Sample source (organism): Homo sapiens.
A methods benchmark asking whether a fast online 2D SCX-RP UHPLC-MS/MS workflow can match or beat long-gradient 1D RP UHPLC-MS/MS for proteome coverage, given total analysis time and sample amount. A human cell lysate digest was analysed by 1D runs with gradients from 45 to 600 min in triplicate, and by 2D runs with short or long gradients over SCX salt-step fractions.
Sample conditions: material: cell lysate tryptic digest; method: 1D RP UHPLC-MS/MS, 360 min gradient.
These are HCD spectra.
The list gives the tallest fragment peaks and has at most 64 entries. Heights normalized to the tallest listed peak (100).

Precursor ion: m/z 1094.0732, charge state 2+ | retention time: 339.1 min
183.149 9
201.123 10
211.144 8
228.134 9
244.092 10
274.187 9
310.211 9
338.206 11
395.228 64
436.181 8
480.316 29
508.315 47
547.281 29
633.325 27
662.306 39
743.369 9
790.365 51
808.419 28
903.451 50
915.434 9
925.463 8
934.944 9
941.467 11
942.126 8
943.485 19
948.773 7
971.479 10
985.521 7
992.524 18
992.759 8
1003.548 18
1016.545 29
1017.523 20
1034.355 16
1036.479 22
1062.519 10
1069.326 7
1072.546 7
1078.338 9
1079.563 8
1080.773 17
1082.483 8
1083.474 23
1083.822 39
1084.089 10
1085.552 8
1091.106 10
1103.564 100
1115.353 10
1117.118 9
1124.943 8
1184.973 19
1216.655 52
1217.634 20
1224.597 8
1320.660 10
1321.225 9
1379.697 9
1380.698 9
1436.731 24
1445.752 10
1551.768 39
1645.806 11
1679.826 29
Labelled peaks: 274.187 -> y2 | 547.281 -> y5 | 662.306 -> y6 | 790.365 -> y7 | 903.451 -> y8 | 1016.545 -> y9 | 1103.564 -> y10 | 1216.655 -> y11 | 1379.697 -> y12 | 1436.731 -> y13 | 1551.768 -> y14 | 1679.826 -> y15 | 925.463 -> y17 2+ | 338.206 -> b3 | 395.228 -> b4 | 508.315 -> b5 | 808.419 -> b8 | 971.479 -> b9 | 310.211 -> a3 | 480.316 -> a5 | 943.485 -> a9 | 1085.552 -> parent-NH3 2+ | 201.123 -> int LS | 244.092 -> int QD | 1380.698 -> y12 M+1
Top candidate: [Gln->pyro-Glu]-QLIGIQDGYLSLLQDSGEVR
Est. probability: 0.99
Mods: cyclisation to pyroglutamate on the N-terminus | Calculated monoisotopic mass: 2186.1219 Da | Matched intensity: 60% | From protein: Eukaryotic translation initiation factor 5A-1 (EIF5A, P63241) | Position in protein: 90-109 | Precursor neutral mass: 2186.132 Da | Order taken from the database: Q1-I3, S16-E18, V19-R20